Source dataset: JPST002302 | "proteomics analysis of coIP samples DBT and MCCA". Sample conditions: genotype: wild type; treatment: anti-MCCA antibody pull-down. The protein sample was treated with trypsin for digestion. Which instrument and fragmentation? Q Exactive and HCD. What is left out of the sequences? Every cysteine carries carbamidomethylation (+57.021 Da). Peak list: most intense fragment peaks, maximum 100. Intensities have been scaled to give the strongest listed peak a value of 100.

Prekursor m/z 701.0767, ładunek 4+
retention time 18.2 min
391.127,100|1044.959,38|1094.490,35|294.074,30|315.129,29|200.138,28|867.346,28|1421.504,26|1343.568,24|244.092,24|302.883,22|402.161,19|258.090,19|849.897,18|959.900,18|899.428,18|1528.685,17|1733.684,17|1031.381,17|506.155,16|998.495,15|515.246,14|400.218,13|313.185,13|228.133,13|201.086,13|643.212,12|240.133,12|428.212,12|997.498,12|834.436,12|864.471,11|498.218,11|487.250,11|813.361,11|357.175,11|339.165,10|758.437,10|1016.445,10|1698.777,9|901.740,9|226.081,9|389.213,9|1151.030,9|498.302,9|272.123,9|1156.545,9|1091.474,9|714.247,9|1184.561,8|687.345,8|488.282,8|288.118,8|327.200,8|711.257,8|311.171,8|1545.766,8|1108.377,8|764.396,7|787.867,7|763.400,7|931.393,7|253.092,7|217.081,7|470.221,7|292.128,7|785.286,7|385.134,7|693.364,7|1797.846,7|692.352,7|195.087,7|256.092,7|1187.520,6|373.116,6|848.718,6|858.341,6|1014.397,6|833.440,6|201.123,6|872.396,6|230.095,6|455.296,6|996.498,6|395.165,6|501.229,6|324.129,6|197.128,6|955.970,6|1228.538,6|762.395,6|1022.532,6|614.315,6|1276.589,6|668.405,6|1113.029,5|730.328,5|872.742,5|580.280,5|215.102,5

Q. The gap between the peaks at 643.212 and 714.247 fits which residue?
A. Observed 71.035, residue mass 71.037, matched to alanine (A).

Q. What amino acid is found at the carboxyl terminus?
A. That is aspartate (D).

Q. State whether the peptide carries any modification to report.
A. The answer is no.

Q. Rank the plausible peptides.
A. VSAENIVGIGKPSKPSECYAAHDPCD
Assignment confidence: 0.99

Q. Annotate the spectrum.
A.
228.13	int GIG
240.13	b3-H2O
288.12	int SAE
294.07	y2
313.19	int KPS
315.13	int AEN
324.13	int AHD
327.20	int NIV
339.17	int ENI-H2O
357.18	int ENI
373.12	y3-H2O
391.13	y3
395.17	int AAHD
400.22	int SKPS
402.16	int SAEN
428.21	int AENI
501.23	b5
506.16	y4
614.32	b6
643.21	y5
711.26	y12(2+)
714.25	y6
785.29	y7
848.72	y23(3+)
858.34	y15-H2O(2+)
867.35	y15(2+)
872.40	y24(3+)
931.39	y16(2+)
959.90	y17(2+)
1016.45	y18(2+)
1044.96	y19(2+)
1094.49	y20(2+)
1108.38	y9
1151.03	y21(2+)
1421.50	y12
1733.68	y15

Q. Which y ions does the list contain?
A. y2, y3, y4, y5, y6, y7, y9, y12, y15, y16, y17, y18, y19, y20, y21, y23 and y24.

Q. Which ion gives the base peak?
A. m/z 391.127 is y3: the last 3 residues (PCD), charge 1+.